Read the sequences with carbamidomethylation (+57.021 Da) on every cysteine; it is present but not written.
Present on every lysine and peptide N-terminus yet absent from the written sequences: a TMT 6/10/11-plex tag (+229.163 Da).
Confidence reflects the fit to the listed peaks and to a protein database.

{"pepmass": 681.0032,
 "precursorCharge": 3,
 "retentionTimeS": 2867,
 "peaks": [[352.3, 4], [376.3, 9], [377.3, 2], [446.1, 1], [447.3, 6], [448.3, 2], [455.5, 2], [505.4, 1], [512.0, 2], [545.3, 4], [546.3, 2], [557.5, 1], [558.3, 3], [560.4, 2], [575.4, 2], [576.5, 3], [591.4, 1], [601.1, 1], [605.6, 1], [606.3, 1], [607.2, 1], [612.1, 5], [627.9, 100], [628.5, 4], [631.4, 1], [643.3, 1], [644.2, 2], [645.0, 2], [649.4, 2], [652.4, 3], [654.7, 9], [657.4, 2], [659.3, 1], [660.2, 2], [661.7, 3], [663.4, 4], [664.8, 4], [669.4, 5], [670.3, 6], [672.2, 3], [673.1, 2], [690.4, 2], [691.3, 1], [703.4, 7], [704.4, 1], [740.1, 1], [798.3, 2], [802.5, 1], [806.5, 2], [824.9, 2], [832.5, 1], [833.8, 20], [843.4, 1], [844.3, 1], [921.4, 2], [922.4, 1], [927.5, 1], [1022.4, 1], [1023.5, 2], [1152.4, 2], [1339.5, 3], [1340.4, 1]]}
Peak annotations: 376.3 -> y1+ +K | 447.3 -> y2+ +A | 545.3 -> b3+ +SDL | 576.5 -> b8++ | 833.8 -> b13++ | 558.3 -> y3-NH3+ | 672.2 -> y4-H2O+ | 377.3 -> y1+ 13C | 448.3 -> y2+ 13C | 546.3 -> b3+ 13C | 673.1 -> y4-H2O+ 13C
Peptide matches:
- SDLPCGYEAEDQAK 0.90
Calculated monoisotopic mass: 2039.9876 Da | Error: +0.1 ppm | Share of listed intensity explained: 21% | Cleavages seen: 4 of 13 | Protein match: Kinesin heavy chain isoform 5A (KIF5A, Q12840) | Protein positions: 1008-1021 | Observed mass: 2039.988 Da

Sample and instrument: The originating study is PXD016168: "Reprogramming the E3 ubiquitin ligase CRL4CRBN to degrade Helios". The sample was taken from Homo sapiens. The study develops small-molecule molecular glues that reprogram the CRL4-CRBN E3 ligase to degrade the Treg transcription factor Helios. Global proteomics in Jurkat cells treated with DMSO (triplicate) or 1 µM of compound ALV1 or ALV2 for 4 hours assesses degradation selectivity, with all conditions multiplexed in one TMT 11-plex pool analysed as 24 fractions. Sample conditions: run type: fraction series; strain: Jurkat; material: cells; health: T-cell acute lymphoblastic leukemia cell line; time: 4 hours; tmt channels: vehicle (DMSO) x3, ALV1 1 µM, ALV2 1 µM; fraction: 4. Proteins were digested with trypsin. Instrument: Orbitrap Fusion Lumos, CID. Fragment m/z values are accurate only to about 0.5.